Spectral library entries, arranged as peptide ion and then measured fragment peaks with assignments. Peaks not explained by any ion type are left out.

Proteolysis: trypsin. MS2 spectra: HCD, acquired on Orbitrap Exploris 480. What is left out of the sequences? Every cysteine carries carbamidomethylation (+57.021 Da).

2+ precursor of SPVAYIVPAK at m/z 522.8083
129.101 (I=26) [y1-H2O] 130.085 (I=12) [y1-NH3] 136.074 (I=11) [immonium Y] 147.111 (I=27) [y1]
157.095 (I=45) [a2] 169.132 (I=22) [internal-PV-CO] 185.090 (I=38) [b2] 197.126 (I=8) [internal-PV]
201.121 (I=6) [y2-NH3] 218.147 (I=7) [y2] 235.104 (I=10) [internal-AY] 266.146 (I=5) [b3-H2O]
268.163 (I=6) [internal-PVA] 284.156 (I=18) [b3] 315.199 (I=100) [y3] 348.187 (I=17) [internal-AYI]
355.192 (I=12) [b4] 414.267 (I=15) [y4] 447.254 (I=11) [internal-VAYI] 690.407 (I=13) [y6]
761.444 (I=36) [y7] 860.511 (I=10) [y8]
Assignment confidence: 99%

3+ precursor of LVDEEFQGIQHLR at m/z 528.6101
120.080 (I=21) [immonium F] 175.116 (I=25) [y1] 185.162 (I=100) [a2] 213.157 (I=18) [b2]
288.198 (I=17) [y2] 374.115 (I=24) [internal-DEE] 425.255 (I=16) [y3] 553.312 (I=32) [y4]
686.333 (I=13) [y11++] 723.418 (I=55) [y6] 851.468 (I=26) [y7] 998.544 (I=24) [y8]
Assignment confidence: 99%